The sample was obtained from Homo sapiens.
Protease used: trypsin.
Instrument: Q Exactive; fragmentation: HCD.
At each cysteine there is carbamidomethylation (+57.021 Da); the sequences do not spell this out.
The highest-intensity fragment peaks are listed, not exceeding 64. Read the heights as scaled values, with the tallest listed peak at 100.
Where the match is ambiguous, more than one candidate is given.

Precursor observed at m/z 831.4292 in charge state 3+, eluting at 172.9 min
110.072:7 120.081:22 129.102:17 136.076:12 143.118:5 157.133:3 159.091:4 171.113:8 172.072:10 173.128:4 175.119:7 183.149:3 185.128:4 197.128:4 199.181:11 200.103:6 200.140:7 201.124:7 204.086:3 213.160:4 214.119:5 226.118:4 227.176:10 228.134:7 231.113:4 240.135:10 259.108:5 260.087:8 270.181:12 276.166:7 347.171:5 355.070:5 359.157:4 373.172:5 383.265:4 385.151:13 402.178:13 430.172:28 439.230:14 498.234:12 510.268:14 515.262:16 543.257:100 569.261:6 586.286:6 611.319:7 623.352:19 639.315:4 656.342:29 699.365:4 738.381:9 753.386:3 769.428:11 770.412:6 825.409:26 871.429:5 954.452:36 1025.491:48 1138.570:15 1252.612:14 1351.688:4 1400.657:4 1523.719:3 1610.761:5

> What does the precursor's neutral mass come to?
Evaluating 3 × (m/z − 1.00728) gives 2491.266 Da.

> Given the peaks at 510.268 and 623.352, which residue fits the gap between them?
The spacing of 113.084 matches leucine or isoleucine (L/I), whose residue mass is 113.084.

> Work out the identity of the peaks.
y1 +R: 175.119
y2 +T: 276.166
y3 +Y: 439.230
y4 +A: 510.268
y5 +L: 623.352
y6 +D: 738.381
y7 +S: 825.409
y8 +E: 954.452
y9 +A: 1025.491
y10 +L: 1138.570
y11 +N: 1252.612
y12 +V: 1351.688
y14 +GD: 1523.719
y15 +S: 1610.761
b2 +[Gln->pyro-Glu]-QF: 259.108
b4 +GN: 430.172
b5 +I: 543.257
b6 +L: 656.342
b7 +I: 769.428
b6-NH3: 639.315
a2: 231.113
a4: 402.178
a5: 515.262
int LA-CO: 157.133
int GN: 172.072
int LS-CO: 173.128
int LA: 185.128
int IL-CO: 199.181
int NI-CO: 200.140
int LS: 201.124
int VN: 214.119
int IL: 227.176
int NI: 228.134
int SGD: 260.087
int SGDV: 359.157
int LSGD: 373.172
imm. F: 120.081
imm. Y: 136.076

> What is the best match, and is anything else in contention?
[Gln->pyro-Glu]-QFGNILILSGDVNLAESDLAYTR
Confidence: high, 99%

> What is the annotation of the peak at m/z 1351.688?
The annotation at m/z 1351.688 is y12, which stands for the last 12 residues (VNLAESDLAYTR), charge 1+.

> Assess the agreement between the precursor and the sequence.
Calculated m/z 831.4271 implies an error of +2.5 ppm.